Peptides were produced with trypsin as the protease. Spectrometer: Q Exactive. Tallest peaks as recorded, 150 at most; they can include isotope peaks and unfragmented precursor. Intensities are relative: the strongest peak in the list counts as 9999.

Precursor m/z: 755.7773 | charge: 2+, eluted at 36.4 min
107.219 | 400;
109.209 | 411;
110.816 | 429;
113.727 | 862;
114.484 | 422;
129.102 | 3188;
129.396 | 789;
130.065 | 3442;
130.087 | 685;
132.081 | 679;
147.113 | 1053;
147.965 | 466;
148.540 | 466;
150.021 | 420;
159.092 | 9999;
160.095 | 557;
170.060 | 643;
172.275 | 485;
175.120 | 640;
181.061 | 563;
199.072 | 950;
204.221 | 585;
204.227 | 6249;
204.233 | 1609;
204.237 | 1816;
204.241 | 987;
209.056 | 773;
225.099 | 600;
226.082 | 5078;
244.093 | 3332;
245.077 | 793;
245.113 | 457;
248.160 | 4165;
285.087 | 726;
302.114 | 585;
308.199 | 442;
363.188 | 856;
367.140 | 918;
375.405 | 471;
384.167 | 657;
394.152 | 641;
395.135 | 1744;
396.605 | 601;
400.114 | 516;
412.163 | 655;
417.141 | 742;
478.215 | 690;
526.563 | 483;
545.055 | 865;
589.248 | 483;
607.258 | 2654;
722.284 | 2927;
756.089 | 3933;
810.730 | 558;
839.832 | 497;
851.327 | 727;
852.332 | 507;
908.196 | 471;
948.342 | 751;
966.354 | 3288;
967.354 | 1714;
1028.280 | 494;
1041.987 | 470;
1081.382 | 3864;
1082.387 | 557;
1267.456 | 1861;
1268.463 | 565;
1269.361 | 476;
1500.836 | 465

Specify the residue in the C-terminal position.
Lysine, i.e. K.

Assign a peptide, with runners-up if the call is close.
ENWDDEDEDDTK
Match probability: 0.99

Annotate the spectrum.
- 129.102: y_1-H2O
- 130.087: y_1-NH3
- 147.113: y_1
- 159.092: immonium W
- 160.095: immonium W 13C
- 226.082: b_2-H2O
- 244.093: b_2
- 245.077: DE internal
- 248.160: y_2
- 302.114: WD internal
- 363.188: y_3
- 412.163: b_3-H2O
- 417.141: WDD internal
- 478.215: y_4
- 589.248: y_5-H2O
- 607.258: y_5
- 722.284: y_6
- 851.327: y_7
- 852.332: y_7 13C
- 948.342: y_8-H2O
- 966.354: y_8
- 967.354: y_8 13C
- 1081.382: y_9
- 1082.387: y_9 13C
- 1267.456: y_10
- 1268.463: y_10 13C